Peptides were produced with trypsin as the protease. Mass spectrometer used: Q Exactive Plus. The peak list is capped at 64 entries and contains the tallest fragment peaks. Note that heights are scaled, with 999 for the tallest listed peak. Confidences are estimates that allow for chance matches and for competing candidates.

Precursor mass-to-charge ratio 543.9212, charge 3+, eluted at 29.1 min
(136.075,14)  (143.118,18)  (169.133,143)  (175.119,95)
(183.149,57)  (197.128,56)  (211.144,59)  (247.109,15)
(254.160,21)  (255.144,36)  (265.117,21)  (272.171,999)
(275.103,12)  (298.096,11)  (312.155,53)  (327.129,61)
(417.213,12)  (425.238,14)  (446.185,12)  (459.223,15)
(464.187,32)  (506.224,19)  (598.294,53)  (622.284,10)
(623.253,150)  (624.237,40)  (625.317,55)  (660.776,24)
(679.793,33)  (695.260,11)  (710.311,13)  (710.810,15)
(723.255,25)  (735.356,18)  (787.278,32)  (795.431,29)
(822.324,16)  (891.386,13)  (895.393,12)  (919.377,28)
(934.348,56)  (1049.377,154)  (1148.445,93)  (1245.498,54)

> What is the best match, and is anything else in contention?
LPVDFYC(cam)HPNDPR [0.99]

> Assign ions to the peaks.
136.075 (Imm-Y) | 169.133 (PV-28 internal) | 175.119 (y1) | 183.149 (a2) | 197.128 (PV internal) | 211.144 (b2) | 254.160 (y2-18) | 255.144 (y2-17) | 272.171 (y2) | 298.096 (C(cam)H internal) | 312.155 (PVD internal) | 327.129 (PND internal) | 425.238 (b4) | 459.223 (PVDF internal) | 464.187 (HPND internal) | 506.224 (y12^3) | 598.294 (y5) | 622.284 (b10^2) | 660.776 (y10^2) | 679.793 (b11^2) | 710.311 (y11^2) | 710.810 (y11^2 isotope) | 735.356 (y6) | 895.393 (b7)